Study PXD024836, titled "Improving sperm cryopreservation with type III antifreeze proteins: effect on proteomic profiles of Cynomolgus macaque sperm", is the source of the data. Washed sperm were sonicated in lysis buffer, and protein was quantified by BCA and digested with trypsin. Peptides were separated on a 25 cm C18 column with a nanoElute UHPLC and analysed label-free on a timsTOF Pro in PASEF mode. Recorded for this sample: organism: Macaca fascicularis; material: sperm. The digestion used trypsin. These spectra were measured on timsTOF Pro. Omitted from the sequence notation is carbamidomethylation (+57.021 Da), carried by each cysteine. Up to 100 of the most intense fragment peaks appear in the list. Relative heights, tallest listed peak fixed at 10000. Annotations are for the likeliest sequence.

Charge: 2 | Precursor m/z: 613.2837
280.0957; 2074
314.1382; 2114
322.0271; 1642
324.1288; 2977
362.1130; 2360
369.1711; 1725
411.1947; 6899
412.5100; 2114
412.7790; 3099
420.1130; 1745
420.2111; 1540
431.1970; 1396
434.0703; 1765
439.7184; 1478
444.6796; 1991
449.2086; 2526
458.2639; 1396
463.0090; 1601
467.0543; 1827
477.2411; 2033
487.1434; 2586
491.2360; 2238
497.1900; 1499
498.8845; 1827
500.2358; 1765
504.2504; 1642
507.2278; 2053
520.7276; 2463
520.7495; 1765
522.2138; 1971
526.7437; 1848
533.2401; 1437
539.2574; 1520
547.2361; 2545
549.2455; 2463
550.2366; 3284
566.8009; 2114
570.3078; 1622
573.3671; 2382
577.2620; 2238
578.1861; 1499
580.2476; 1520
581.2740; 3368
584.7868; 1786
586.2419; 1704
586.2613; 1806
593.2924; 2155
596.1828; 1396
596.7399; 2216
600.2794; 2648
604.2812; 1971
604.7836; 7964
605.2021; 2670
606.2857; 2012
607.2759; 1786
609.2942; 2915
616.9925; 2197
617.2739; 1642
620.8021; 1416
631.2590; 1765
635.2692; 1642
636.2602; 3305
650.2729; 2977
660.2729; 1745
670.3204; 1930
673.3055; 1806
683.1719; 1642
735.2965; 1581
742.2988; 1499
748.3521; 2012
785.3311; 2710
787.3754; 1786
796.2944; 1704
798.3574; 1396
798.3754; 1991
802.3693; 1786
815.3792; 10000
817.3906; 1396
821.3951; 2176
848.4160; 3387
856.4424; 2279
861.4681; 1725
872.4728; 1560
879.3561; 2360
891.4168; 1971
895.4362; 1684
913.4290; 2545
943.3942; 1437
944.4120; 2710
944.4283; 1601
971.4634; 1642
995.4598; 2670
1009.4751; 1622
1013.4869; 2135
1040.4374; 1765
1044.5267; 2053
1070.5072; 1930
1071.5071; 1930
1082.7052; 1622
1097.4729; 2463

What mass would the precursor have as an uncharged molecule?
In daltons, 1224.553, from (m/z − 1.00728) × 2.

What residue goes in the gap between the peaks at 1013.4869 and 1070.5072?
Here the gap is 57.0203, a match for glycine (G) with its residue mass of 57.0215.

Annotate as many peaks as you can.
314.1382 y3+ +TGH | 411.1947 y4+ +P | 670.3204 y7+ +TAS | 785.3311 y8+ +D | 943.3942 y10+ +AS | 1040.4374 y11+ +P | 520.7276 y11++ | 1097.4729 y12+ +G | 549.2455 y12++ | 815.3792 b9+ | 1013.4869 b11+ +PT | 1070.5072 b12+ +G | 798.3574 b9-NH3+ | 995.4598 b11-H2O+ | 526.7437 b12-H2O++ | 604.2812 precursor-H2O++ | 604.7836 precursor-NH3++ | 1071.5071 b12+ iso1

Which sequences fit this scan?
KGPASDTASPTGH, probability 99%